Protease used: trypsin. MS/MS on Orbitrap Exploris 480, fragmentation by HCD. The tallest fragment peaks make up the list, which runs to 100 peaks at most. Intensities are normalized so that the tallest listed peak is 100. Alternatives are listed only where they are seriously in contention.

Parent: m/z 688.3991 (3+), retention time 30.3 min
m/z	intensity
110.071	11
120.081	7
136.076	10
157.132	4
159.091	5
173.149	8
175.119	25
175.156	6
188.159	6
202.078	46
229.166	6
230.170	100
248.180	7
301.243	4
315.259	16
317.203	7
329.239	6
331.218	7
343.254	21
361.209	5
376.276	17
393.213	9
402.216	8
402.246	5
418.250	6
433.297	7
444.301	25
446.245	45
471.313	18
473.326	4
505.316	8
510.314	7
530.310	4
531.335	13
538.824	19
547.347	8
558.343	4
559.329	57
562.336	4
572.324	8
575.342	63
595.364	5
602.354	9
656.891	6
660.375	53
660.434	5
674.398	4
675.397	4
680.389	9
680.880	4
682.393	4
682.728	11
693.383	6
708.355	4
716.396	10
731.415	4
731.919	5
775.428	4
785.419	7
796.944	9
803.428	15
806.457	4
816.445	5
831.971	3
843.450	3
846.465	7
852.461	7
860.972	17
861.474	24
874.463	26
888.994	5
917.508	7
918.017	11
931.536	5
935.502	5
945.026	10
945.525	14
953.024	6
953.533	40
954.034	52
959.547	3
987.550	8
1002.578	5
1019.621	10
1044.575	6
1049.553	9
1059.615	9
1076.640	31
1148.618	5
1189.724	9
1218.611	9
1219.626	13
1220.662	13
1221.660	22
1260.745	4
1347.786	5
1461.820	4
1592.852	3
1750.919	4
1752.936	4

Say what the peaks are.
175.12 is y1, 402.25 is y4, 1019.62 is y7, 510.31 is y7++, 1076.64 is y8, 538.82 is y8++, 1189.72 is y9, 595.36 is y9++, 1347.79 is y11, 674.40 is y11++, 1461.82 is y12, 731.42 is y12++, 796.94 is y13++, 860.97 is y14++, 343.25 is b1, 471.31 is b2, 602.35 is b3, 716.40 is b4, 803.43 is b5, 874.46 is b6, 987.55 is b7, 1044.58 is b8, 1059.62 is y8-NH3, 530.31 is y8-NH3++, 852.46 is y14-NH3++, 785.42 is b5-H2O, 315.26 is a1, 775.43 is a5, 846.47 is a6, 959.55 is a7, 682.39 is precursor-H2O+++, 682.73 is precursor-NH3+++, 675.40 is int. GPYK[TMT6plex], 136.08 is imm(Y), 230.17 is intact tag, 731.92 is y12++ isotope, 861.47 is y14++ isotope

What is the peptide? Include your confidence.
[TMT6plex]-IQMNSAIGPYK[TMT6plex]GGIR (almost certain)

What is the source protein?
Glutamate dehydrogenase (EG352_15625, A0A1Z3W798, Chryseobacterium indologenes), residues 85 to 99 (other genes whose proteins hold it: 3).

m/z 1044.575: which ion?
The signal at m/z 1044.575 is annotated b8: the first 8 residues (IQMNSAIG), charge 1+.

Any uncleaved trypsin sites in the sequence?
It contains 1, located after K11.

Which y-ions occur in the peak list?
y1, y4, y7, y8, y9, y11, y12, y13 and y14.